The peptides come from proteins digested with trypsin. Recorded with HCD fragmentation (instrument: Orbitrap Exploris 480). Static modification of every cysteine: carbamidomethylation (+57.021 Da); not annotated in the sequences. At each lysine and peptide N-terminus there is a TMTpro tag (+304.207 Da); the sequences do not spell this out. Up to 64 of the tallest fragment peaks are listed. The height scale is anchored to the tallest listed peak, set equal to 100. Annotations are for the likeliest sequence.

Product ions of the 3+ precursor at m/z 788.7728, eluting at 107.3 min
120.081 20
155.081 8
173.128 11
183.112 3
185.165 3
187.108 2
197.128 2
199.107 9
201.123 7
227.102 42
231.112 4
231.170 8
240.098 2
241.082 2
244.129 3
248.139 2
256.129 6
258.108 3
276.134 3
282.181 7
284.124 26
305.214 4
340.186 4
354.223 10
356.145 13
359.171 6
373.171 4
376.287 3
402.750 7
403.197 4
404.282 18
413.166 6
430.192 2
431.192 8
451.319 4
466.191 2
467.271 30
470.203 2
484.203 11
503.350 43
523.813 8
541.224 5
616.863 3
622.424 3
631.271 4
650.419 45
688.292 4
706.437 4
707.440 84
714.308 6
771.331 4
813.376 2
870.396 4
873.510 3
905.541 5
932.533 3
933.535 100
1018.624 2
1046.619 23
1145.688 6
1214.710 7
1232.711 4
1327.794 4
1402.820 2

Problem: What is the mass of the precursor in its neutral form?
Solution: M = (m/z − 1.00728) × 3 = 2363.297 Da.

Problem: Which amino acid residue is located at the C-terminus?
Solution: L/I, that is, leucine or isoleucine.

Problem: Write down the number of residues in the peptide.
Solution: Number of residues: 19.

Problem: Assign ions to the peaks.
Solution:
y2+ +VL: 231.170
b1+ +V: 404.282
b2+ +V: 503.350
b3+ +F: 650.419
b4+ +G: 707.440
b6+ +PE: 933.535
b7+ +L: 1046.619
b8+ +V: 1145.688
b9+ +S: 1232.711
b11+ +LG: 1402.820
b9-H2O+: 1214.710
b10-H2O+: 1327.794
a1+: 376.287
a3+: 622.424
a6+: 905.541
a7+: 1018.624
GP internal: 155.081
SL-CO internal: 173.128
SL-H2O internal: 183.112
VS internal: 187.108
PE-CO internal: 199.107
SL internal: 201.123
PE internal: 227.102
EQ-H2O internal: 240.098
QF-CO internal: 248.139
EQ internal: 258.108
QF internal: 276.134
GPE internal: 284.124
PEL internal: 340.186
PEE internal: 356.145
GPEE internal: 413.166
FGPE internal: 431.192
PEEQ internal: 484.203
PEEQF internal: 631.271
imm F: 120.081
tag ion: 305.214

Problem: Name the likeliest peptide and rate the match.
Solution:
1. VVFGPELVSLGPEEQFTVL (near certain, 99%)